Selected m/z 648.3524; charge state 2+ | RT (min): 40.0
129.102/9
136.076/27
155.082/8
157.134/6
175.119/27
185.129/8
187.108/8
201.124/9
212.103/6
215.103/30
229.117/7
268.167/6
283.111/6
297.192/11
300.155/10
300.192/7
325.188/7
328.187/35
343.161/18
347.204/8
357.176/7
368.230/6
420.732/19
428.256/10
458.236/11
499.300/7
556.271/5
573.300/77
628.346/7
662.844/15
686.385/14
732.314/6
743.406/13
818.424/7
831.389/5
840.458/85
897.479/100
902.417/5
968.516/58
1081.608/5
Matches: {"VDIAGPGLPETAR": 0.99}
PTMs: none; Molecular formula: C56H94N16O19; Monoisotopic mass: 1294.6881 Da; Precursor error: +1.6 ppm; Matched intensity: 81%; Cleavages seen: 9 of 12; Protein match: RAMA domain-containing protein (FRAAL0261, Q0RU07); Residues: 367-379; Organism: Frankia alni; Order taken from the database: V1-D2, P9-E10, T11-A12
Fragment assignments:
  155.082 internal GP
  157.134 internal IA-CO
  175.119 y1
  185.129 internal IA
  187.108 a2
  201.124 internal DI-CO
  212.103 internal GPG
  215.103 b2
  229.117 internal DI
  268.167 internal PGL
  300.155 internal DIA
  300.192 a3
  325.188 internal GPGL
  328.187 b3
  347.204 y3
  357.176 internal DIAG
  420.732 y8++
  458.236 y4-H2O
  556.271 y5-NH3
  573.300 y5
  686.385 y6
  743.406 y7
  840.458 y8
  897.479 y9
  968.516 y10
  1081.608 y11
Another precursor seems to contribute: RSETEEVAEATLEAGPVR (3+, m/z 648.66): y5 499.300, y6 628.346, b6 732.314, b7 831.389, b8 902.417

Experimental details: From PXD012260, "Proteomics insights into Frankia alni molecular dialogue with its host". Biological source: Frankia alni ACN14a. Conditions of this sample: strain: ACN14a. The proteins had been digested by trypsin. Spectrometer: Q Exactive.